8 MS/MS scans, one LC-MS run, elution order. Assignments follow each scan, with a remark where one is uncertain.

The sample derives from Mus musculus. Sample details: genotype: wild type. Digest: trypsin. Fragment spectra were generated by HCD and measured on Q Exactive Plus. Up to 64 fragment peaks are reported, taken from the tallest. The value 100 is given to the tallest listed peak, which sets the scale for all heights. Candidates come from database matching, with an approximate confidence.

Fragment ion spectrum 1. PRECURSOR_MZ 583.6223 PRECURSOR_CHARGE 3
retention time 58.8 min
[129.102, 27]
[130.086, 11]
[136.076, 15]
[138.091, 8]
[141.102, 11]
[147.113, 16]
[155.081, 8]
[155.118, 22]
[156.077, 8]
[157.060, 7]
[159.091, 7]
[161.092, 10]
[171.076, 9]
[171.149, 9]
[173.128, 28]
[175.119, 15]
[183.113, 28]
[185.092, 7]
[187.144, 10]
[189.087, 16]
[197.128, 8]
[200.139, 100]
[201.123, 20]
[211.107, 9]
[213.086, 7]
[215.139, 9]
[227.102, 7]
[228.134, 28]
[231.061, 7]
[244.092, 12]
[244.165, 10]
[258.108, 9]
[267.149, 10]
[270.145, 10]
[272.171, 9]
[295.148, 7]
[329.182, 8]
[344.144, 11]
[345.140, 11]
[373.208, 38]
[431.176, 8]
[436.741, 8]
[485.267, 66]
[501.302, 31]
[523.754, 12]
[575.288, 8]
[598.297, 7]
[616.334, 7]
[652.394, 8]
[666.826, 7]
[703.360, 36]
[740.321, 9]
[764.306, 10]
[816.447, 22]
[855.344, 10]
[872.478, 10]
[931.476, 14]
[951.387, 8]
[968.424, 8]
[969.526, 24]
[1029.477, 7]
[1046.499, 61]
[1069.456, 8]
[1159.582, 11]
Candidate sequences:
  NLTSSSLN(deam)DISDKPEK: 99%
What each peak is: 200.14: a2, 1046.50: b10, 373.21: y3, 703.36: b7, 501.30: y4, 173.13: int(SL-CO), 183.11: int(SL-H2O), 228.13: b2, 129.10: y1-H2O, 816.45: y7, 201.12: int(SL), 147.11: y1, 189.09: int(TS), 931.48: y8, 523.75: y9++, 130.09: y1-NH3, 1159.58: y10, 344.14: int(LN(deam)D), 187.14: int(LT-CO), 161.09: int(TS-CO), 215.14: int(LT), 211.11: b2-NH3, 171.08: int(TS-H2O), 197.13: int(LT-H2O), 329.18: b3, 431.18: int(SLN(deam)D), 616.33: y5, 227.10: int(PE), 1029.48: b10-NH3, 231.06: int(N(deam)D)

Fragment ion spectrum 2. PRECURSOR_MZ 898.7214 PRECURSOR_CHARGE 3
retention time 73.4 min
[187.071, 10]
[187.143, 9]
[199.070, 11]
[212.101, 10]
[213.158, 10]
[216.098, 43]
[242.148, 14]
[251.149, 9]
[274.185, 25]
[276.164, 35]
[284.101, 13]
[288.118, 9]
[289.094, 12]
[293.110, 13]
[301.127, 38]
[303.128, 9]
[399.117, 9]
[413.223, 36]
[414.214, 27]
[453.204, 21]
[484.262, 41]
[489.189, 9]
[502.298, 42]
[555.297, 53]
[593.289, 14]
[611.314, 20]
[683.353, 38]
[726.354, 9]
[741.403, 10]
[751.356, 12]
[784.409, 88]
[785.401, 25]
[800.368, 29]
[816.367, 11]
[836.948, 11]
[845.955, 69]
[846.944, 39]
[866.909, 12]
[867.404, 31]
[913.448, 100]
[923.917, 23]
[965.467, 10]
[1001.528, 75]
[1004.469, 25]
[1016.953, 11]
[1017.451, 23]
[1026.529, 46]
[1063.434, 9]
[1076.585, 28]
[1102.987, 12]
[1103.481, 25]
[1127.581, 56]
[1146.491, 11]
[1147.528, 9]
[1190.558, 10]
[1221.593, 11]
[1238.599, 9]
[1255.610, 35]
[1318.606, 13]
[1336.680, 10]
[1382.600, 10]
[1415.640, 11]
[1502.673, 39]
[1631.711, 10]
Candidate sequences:
  ADTNSGDWNTESC(cam)QTLETQAAHTR isolated at M+1: 95%
What each peak is: 913.45: y8, 784.41: y7, 1127.58: y10, 555.30: y5, 1026.53: y9, 216.10: int(TN), 484.26: y4, 1502.67: y13, 301.13: int(WN), 683.35: y6, 413.22: y3, 276.16: y2, 867.40: y15++ 13C, 1103.48: y19++ 13C, 923.92: y16++, 1017.45: y17++ 13C, 866.91: y15++, 289.09: int(C(cam)Q), 1102.99: y19++, 816.37: y14++, 1016.95: y17++, 1146.49: y20++, 187.07: b2, 489.19: b5, 1238.60: y11-NH3, 303.13: int(TNS), 288.12: b3

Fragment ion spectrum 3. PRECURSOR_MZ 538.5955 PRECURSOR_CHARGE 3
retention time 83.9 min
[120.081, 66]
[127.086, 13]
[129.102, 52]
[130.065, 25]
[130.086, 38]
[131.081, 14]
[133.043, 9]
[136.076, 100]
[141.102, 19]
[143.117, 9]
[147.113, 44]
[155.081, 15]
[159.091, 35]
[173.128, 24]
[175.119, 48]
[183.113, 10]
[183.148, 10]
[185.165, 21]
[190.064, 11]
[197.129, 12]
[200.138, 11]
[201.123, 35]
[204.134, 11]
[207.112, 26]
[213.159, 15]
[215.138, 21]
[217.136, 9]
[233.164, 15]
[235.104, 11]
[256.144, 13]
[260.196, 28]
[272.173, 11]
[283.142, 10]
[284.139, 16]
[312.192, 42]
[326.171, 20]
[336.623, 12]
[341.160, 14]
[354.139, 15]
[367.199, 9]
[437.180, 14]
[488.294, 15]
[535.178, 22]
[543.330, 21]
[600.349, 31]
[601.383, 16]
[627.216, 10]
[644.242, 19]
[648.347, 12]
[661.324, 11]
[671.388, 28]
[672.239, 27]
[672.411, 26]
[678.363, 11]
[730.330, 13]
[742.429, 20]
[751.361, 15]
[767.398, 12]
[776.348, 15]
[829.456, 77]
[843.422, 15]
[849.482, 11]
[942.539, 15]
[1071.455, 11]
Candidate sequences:
  (cam)-C(cam)TTDHISAAGPWLK: 70%
What each peak is: 829.46: y8, 129.10: y1-H2O, 147.11: y1, 130.09: y1-NH3, 159.09: immonium W, 600.35: y5, 260.20: y2, 671.39: y6, 672.24: b5, 535.18: b4, 543.33: y4, 742.43: y7, 644.24: a5, 354.14: int(TDH), 942.54: y9, 341.16: int(GPW), 648.35: y12++, 336.62: b5++, 190.06: a1, 1071.46: b10, 133.04: immonium C(cam)

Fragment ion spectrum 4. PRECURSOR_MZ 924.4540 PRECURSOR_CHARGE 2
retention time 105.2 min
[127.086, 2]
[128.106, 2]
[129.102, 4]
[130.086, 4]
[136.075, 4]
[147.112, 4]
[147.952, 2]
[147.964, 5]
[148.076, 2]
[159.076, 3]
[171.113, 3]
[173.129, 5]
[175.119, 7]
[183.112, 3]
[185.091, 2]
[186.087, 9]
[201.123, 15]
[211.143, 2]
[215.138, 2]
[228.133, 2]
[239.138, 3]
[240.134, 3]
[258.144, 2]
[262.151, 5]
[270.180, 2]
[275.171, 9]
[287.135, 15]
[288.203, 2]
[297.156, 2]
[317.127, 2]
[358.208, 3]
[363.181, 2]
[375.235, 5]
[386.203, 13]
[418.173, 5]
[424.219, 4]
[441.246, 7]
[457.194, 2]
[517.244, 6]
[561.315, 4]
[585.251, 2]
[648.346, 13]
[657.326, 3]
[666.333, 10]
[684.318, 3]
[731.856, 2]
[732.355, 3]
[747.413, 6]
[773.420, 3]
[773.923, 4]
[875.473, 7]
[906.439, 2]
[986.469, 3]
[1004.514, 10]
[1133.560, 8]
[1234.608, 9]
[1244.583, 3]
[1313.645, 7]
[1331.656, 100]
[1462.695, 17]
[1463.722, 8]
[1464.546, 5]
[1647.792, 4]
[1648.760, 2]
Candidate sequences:
  VTGQMPTEEQVSWLSR: 99%
What each peak is: 1331.66: y11, 1462.70: y12, 287.14: int(TGQ), 201.12: b2, 386.20: b4, 648.35: y5, 1004.51: y8, 666.33: y11++, 186.09: int(GQ), 1234.61: y10, 1133.56: y9, 175.12: y1, 875.47: y7, 1313.65: y11-H2O, 747.41: y6, 517.24: b5, 418.17: int(TGQM), 173.13: a2, 262.15: y2, 375.24: y3, 561.32: y4, 1647.79: y14, 240.13: b3-H2O, 159.08: int(TG), 183.11: b2-H2O, 732.36: y12++ 13C, 358.21: y3-NH3, 684.32: int(PTEEQV), 657.33: y11-H2O++, 317.13: int(GQM), 731.86: y12++, 457.19: int(PTEE), 585.25: int(PTEEQ), 228.13: int(QV), 258.14: b3

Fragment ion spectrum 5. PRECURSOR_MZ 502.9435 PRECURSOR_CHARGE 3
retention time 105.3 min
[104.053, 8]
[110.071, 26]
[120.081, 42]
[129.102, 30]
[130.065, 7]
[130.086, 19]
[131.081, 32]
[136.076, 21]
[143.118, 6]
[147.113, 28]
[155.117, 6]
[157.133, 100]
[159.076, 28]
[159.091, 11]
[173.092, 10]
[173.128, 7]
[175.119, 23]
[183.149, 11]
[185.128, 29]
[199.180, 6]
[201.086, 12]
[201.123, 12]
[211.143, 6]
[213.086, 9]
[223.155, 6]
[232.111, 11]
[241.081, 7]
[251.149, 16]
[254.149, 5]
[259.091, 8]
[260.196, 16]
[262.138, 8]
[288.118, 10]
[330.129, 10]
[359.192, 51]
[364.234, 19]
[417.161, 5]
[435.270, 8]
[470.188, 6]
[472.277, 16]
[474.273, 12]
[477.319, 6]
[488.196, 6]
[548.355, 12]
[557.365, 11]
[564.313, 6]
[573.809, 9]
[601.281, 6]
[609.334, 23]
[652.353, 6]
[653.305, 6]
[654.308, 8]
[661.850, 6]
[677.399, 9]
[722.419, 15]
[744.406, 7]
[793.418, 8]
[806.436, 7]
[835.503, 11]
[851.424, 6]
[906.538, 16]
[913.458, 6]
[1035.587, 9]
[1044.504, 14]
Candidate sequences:
  ALSAEEALIHLPDK: 99%
What each peak is: 157.13: a2, 359.19: y3, 131.08: int(SA-CO), 129.10: y1-H2O, 185.13: b2, 147.11: y1, 159.08: int(SA), 110.07: immonium H, 609.33: y5, 364.23: int(LIH), 130.09: y1-NH3, 251.15: int(IH), 472.28: y4, 906.54: y8, 722.42: y6, 201.09: int(AE), 201.12: int(LS), 835.50: y7, 183.15: int(LP-CO), 288.12: int(SAE), 173.09: int(AE-CO), 330.13: int(AEE), 1035.59: y9, 573.81: y10-H2O++, 213.09: int(PD), 259.09: int(EE), 262.14: y2, 435.27: int(ALIH), 654.31: b7-H2O, 241.08: int(EE-H2O), 173.13: int(LS-CO), 477.32: int(LIHL), 223.16: int(IH-CO), 601.28: b6, 211.14: int(LP), 661.85: y12++, 417.16: int(SAEE), 254.15: b3-H2O

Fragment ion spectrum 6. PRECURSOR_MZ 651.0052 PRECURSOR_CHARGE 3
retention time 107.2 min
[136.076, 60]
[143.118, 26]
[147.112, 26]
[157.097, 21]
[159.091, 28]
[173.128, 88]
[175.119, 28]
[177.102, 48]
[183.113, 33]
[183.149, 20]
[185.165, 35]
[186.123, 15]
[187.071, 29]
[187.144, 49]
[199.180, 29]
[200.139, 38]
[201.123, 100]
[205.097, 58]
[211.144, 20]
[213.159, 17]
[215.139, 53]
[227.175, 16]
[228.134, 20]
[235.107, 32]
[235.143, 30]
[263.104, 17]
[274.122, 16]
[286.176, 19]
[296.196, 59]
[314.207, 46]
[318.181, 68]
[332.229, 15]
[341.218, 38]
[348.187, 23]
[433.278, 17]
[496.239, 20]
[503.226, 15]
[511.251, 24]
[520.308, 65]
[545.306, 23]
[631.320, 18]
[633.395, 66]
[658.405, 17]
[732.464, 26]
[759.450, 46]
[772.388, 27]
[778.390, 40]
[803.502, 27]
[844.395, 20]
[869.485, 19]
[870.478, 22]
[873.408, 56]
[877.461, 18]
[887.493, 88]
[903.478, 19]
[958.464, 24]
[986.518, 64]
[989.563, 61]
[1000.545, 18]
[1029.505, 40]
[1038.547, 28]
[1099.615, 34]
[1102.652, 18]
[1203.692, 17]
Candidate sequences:
  VGEGFEETLGEAVISTK(cam)K: 45%
  VGEGFEETLGEAVLSTK(cam)K: 45%
What each peak is for the leading candidate: 633.40: y5, 520.31: y4, 989.56: y9, 803.50: y7, 147.11: y1, 732.46: y6, 157.10: b2, 1102.65: y10, 433.28: y3, 1203.69: y11, 332.23: y2

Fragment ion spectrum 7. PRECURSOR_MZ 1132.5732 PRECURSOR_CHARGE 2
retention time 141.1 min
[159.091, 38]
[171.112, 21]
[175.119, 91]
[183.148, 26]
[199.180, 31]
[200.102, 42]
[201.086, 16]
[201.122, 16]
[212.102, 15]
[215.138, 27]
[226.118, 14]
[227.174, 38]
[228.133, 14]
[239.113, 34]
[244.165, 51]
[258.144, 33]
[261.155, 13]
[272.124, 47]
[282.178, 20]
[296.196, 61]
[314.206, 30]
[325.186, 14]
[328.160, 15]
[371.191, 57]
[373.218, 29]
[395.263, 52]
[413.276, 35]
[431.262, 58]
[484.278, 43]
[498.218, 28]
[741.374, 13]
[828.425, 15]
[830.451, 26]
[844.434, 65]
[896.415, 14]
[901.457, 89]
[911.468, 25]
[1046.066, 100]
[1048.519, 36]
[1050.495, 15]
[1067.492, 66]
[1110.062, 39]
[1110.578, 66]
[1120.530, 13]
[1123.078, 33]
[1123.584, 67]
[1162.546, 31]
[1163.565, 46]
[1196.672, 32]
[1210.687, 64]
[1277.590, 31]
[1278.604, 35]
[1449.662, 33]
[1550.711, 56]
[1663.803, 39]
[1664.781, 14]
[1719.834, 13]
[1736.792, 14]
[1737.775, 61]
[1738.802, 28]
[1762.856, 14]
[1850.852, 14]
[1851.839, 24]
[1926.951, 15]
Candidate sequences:
  ILSVIGEC(cam)LDNFGPGC(cam)VGVQK isolated at M+2: 98%
What each peak is: 901.46: y9, 844.43: y8, 296.20: b3-H2O, 431.26: y4, 1550.71: y14, 395.26: b4-H2O, 227.17: b2, 1048.52: y10, 413.28: b4, 1278.60: y12 13C, 258.14: y2-NH3, 1162.55: y11, 1277.59: y12, 199.18: a2, 314.21: b3, 212.10: int(GPG), 1736.79: y16

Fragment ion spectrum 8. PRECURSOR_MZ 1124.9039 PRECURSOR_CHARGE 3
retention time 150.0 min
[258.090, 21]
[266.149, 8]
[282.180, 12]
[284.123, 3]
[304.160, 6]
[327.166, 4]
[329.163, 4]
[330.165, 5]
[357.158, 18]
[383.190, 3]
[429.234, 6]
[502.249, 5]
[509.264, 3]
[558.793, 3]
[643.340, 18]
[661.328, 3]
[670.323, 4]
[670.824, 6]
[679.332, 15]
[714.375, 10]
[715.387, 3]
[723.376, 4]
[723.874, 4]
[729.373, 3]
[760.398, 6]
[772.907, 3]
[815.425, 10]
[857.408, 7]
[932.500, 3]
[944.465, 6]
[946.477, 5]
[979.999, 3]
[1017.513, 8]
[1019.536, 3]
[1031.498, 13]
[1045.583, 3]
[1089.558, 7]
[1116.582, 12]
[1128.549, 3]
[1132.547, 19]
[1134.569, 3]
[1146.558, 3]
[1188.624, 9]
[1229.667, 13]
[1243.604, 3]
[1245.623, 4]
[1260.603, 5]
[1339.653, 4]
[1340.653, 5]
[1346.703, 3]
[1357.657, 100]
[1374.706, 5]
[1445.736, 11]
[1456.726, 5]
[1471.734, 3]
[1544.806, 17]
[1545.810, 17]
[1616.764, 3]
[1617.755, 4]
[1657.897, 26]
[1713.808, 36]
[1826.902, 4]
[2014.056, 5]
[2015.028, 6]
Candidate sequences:
  VTVEPSPELHVWAVLPC(cam)VPQTSETAPLEER isolated at M+2: 99%
What each peak is: 1357.66: y12, 1713.81: y15, 1657.90: b15, 258.09: int(PC(cam)), 1132.55: y10, 643.34: y5, 357.16: int(PC(cam)V), 1545.81: b14 13C, 1544.81: b14, 679.33: y12++, 1031.50: y9, 282.18: b3-H2O, 1445.74: b13, 815.43: y7, 714.38: y6, 1188.62: b11, 857.41: y15++, 1089.56: b10, 429.23: b4, 944.47: y8, 304.16: y2, 670.82: y12-NH3++, 1340.65: y12-H2O 13C, 1456.73: y13, 1374.71: b12, 1260.60: y11, 330.17: int(TVE), 2014.06: b18, 670.32: y12-H2O++, 327.17: int(PQT), 1826.90: y16, 723.87: b13++ 13C, 723.38: b13++, 1617.76: y14 13C, 1339.65: y12-H2O, 661.33: int(PSPELH), 1471.73: y26++, 772.91: b14++, 1616.76: y14, 1346.70: a12